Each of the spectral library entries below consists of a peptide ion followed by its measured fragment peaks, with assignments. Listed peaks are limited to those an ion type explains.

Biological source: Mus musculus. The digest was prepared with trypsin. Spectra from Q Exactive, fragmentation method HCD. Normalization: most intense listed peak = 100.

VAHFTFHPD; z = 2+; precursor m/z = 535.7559
m=110.071;h=95 = imm(H)
m=120.080;h=28 = imm(F)
m=143.117;h=10 = a2+
m=231.097;h=100 = y2+
m=308.170;h=21 = b3+
m=386.181;h=15 = int(HFT)
m=450.703;h=16 = y7++
m=533.249;h=15 = int(HFTF)
m=703.354;h=7 = b6+
m=763.341;h=10 = y6+
Match confidence: 0.95